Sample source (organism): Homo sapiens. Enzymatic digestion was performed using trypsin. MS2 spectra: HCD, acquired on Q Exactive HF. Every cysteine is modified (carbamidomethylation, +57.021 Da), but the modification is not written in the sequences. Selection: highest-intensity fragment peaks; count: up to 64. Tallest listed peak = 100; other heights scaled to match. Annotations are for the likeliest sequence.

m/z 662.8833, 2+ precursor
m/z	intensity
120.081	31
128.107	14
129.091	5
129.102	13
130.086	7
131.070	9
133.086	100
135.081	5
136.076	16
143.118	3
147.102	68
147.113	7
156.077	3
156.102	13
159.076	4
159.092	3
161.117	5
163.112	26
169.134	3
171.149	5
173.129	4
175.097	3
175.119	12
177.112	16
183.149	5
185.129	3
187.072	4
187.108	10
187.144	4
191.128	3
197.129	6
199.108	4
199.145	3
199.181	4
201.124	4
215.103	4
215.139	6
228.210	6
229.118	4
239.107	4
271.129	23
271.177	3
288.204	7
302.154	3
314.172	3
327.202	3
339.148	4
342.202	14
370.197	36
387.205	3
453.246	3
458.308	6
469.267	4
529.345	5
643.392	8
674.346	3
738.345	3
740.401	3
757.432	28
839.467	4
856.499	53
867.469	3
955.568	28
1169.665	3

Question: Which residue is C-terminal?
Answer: R (arginine).

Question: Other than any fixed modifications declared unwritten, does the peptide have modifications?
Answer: Yes. What should be reported: acetylation on the N-terminus.

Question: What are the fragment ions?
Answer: a1 (128.107), b1 (156.102), y1 (175.119), b2 (271.129), y2-17 (271.177), y2 (288.204), internal DVV (314.172), a3 (342.202), b3 (370.197), y4 (458.308), b4 (469.267), y5 (529.345), y6 (643.392), y7-17 (740.401), y7 (757.432), y8-17 (839.467), y8 (856.499), y9 (955.568), y11 (1169.665)

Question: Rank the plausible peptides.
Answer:
#1 (ac)-IDVVVNNAGILR: 0.90

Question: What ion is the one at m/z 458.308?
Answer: At m/z 458.308 the ion is y4, which denotes the last 4 residues (GILR), charge 1+.

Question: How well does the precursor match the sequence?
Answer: m/z calculated: 662.8828. Resulting error: +0.8 ppm.

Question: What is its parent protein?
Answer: Peroxisomal multifunctional enzyme type 2 (HSD17B4, P51659), residues 93 to 104.

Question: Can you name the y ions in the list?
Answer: y1, y2, y4, y5, y6, y7, y8, y9 and y11.